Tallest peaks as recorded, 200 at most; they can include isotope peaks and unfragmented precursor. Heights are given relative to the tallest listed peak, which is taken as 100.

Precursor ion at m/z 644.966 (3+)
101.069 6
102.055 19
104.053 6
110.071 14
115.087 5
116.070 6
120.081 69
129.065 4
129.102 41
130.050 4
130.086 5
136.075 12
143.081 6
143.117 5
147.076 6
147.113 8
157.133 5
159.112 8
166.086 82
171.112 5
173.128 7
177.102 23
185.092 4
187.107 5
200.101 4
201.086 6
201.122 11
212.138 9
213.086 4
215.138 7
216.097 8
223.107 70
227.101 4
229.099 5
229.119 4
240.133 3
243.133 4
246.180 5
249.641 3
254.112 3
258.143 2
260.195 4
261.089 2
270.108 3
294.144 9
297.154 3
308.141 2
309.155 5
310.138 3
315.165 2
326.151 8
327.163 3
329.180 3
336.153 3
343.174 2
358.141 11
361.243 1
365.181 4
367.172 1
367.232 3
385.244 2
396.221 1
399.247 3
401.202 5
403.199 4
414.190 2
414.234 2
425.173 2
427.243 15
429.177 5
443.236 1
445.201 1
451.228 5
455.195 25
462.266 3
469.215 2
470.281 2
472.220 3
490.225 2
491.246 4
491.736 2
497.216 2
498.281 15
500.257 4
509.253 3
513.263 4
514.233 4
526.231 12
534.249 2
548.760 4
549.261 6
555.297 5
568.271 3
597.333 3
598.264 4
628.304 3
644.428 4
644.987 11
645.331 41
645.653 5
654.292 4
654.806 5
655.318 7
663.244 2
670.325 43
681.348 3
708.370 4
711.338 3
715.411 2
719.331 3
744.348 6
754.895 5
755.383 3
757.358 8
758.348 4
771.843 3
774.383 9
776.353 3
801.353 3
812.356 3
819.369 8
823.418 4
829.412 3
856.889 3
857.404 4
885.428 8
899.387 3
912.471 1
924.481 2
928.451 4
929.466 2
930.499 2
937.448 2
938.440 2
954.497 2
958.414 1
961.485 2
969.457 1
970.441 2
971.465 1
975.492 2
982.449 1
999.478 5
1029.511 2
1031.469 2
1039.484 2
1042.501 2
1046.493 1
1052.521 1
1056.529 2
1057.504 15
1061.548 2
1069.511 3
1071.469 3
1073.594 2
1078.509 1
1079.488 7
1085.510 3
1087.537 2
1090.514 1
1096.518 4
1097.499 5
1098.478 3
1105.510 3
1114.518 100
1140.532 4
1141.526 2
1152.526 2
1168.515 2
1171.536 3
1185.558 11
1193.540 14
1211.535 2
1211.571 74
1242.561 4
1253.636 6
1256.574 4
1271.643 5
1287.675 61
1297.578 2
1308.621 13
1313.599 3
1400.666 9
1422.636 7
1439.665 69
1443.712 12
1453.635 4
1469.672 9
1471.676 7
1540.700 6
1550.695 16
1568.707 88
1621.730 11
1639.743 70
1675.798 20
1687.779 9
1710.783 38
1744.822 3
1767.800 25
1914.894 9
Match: RGNVAGDSKNDPPMEAAGF (confidence 99%)
Mods: none
Monoisotopic mass: 1931.8796 Da
Cleavages seen: 13 of 18
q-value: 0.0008
Protein match: Elongation factor 1-alpha 1 (Eef1a1, P10126)
Residues: 322-340
Taxon: Mus musculus
Precursor neutral mass: 1931.876 Da
Matched peaks: 166.09 [y1], 223.11 [y2], 294.14 [y3], 365.18 [y4], 819.37 [y8], 427.24 [b4], 498.28 [b5], 249.64 [b5^2], 555.30 [b6], 670.33 [b7], 757.36 [b8], 1114.52 [b11], 1211.57 [b12], 1308.62 [b13], 1439.67 [b14], 1568.71 [b15], 1639.74 [b16], 1710.78 [b17], 1767.80 [b18], 801.35 [y8-H2O], 491.25 [b10-H2O^2], 491.74 [b10-NH3^2], 1096.52 [b11-H2O], 1097.50 [b11-NH3], 548.76 [b11-H2O^2], 1422.64 [b14-NH3], 711.34 [b14-H2O^2], 1550.70 [b15-H2O], 776.35 [b15-NH3^2], 1621.73 [b16-H2O], 399.25 [a4], 470.28 [a5], 115.09 [int. AA-CO], 129.07 [int. AG], 143.08 [int. AA], 143.12 [int. VA-CO], 171.11 [int. VA], 185.09 [int. DP-CO], 200.10 [int. AAG], 201.09 [int. EA], 213.09 [int. DP], 229.10 [int. PM], 261.09 [int. ME], 310.14 [int. DPP], 326.15 [int. PPM], 358.14 [int. PME], 429.18 [int. PMEA], 445.20 [int. DSKN], 455.20 [int. PPME], 526.23 [int. PPMEA], 102.06 [immonium E], 104.05 [immonium M], 120.08 [immonium F]

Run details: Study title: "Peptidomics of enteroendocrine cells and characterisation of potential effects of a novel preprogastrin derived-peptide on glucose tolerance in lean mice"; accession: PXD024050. The sample under study is from Mus musculus. Take into account that no protease digestion was applied to these peptides. These spectra were measured on Q Exactive.